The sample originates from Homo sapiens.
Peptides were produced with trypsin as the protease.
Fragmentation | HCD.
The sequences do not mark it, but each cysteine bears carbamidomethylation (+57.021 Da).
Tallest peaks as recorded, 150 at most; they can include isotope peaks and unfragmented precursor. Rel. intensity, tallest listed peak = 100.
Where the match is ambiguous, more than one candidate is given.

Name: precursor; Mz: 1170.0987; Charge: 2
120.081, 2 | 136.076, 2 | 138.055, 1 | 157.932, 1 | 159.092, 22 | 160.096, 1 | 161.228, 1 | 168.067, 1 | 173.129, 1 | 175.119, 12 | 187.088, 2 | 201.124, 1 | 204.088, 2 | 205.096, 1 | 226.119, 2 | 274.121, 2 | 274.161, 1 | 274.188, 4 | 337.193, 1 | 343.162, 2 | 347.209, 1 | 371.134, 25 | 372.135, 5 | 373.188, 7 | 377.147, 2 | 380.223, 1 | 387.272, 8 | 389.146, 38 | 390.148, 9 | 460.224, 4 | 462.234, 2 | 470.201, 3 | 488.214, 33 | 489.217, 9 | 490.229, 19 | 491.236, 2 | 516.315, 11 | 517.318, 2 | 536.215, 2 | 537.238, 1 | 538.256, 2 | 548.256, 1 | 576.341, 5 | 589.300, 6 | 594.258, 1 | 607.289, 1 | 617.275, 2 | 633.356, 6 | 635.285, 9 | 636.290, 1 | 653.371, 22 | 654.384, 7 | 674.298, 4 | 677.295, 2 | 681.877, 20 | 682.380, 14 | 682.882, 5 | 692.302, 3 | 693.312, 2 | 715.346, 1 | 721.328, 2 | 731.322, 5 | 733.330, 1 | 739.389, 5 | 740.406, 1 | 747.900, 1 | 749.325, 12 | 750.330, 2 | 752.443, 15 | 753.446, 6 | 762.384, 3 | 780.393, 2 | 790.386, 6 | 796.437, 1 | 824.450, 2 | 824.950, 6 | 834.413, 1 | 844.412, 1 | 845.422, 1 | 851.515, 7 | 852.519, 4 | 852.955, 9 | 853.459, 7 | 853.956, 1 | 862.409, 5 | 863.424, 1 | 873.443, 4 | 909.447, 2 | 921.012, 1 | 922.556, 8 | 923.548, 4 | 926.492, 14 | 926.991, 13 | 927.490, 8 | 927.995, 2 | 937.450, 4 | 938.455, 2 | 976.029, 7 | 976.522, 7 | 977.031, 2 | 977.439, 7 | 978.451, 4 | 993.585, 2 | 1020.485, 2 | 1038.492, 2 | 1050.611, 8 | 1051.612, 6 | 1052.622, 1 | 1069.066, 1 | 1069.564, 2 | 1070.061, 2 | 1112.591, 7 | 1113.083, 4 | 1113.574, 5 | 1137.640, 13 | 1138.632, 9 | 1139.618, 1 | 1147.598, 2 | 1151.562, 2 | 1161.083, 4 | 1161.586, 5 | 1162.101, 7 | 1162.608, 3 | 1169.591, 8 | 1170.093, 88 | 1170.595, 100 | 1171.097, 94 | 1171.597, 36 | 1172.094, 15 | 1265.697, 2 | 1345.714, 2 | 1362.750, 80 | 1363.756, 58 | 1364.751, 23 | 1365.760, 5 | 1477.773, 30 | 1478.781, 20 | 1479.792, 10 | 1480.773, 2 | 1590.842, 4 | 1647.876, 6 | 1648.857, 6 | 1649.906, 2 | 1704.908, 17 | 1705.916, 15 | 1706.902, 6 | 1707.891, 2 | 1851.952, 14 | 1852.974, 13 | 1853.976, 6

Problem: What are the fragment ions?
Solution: 175.119 -> y1 | 274.188 -> y2 | 387.272 -> y3 | 516.315 -> y4 | 653.371 -> y5 | 752.443 -> y6 | 851.515 -> y7 | 922.556 -> y8 | 993.585 -> y9 | 1050.611 -> y10 | 1137.640 -> y11 | 1265.697 -> y12 | 633.356 -> y12 2+ | 1362.750 -> y13 | 681.877 -> y13 2+ | 1477.773 -> y14 | 739.389 -> y14 2+ | 1590.842 -> y15 | 1647.876 -> y16 | 824.450 -> y16 2+ | 1704.908 -> y17 | 852.955 -> y17 2+ | 1851.952 -> y18 | 926.492 -> y18 2+ | 976.029 -> y19 2+ | 1069.066 -> y20 2+ | 1112.591 -> y21 2+ | 389.146 -> b3 | 488.214 -> b4 | 635.285 -> b5 | 692.302 -> b6 | 749.325 -> b7 | 862.409 -> b8 | 977.439 -> b9 | 1345.714 -> y13-NH3 | 371.134 -> b3-H2O | 470.201 -> b4-H2O | 617.275 -> b5-H2O | 674.298 -> b6-H2O | 731.322 -> b7-H2O | 844.412 -> b8-H2O | 607.289 -> a5 | 721.328 -> a7 | 834.413 -> a8 | 1161.083 -> precursor-H2O 2+ | 1170.093 -> precursor 2+ | 205.096 -> internal FG | 226.119 -> internal PQ | 274.121 -> internal SW | 343.162 -> internal GGID | 373.188 -> internal SWV | 120.081 -> immonium F | 159.092 -> immonium W | 160.096 -> immonium W 13C | 372.135 -> b3-H2O 13C | 390.148 -> b3 13C | 489.217 -> b4 13C | 517.318 -> y4 13C | 636.290 -> b5 13C | 682.380 -> y13 2+ 13C | 682.882 -> y13 2+ 13C2 | 693.312 -> b6 13C | 750.330 -> b7 13C | 753.446 -> y6 13C | 845.422 -> b8-H2O 13C | 852.519 -> y7 13C | 853.459 -> y17 2+ 13C | 853.956 -> y17 2+ 13C2 | 926.991 -> y18 2+ 13C | 927.490 -> y18 2+ 13C2 | 927.995 -> y18 2+ 13C3 | 976.522 -> y19 2+ 13C | 977.031 -> y19 2+ 13C2 | 978.451 -> b9 13C | 1051.612 -> y10 13C | 1052.622 -> y10 13C2 | 1069.564 -> y20 2+ 13C | 1070.061 -> y20 2+ 13C2 | 1113.083 -> y21 2+ 13C | 1161.586 -> precursor-H2O 2+ 13C | 1170.595 -> precursor 2+ 13C | 1171.097 -> precursor 2+ 13C2 | 1171.597 -> precursor 2+ 13C3 | 1363.756 -> y13 13C | 1364.751 -> y13 13C2 | 1365.760 -> y13 13C3 | 1478.781 -> y14 13C | 1479.792 -> y14 13C2 | 1705.916 -> y17 13C

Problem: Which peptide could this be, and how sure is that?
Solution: DSWVFGGIDPQSGAAVVHEIVR
Assignment confidence: 99%

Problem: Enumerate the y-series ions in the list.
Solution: y1, y2, y3, y4, y5, y6, y7, y8, y9, y10, y11, y12, y13, y14, y15, y16, y17, y18, y19, y20 and y21.

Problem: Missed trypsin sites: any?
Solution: It has none.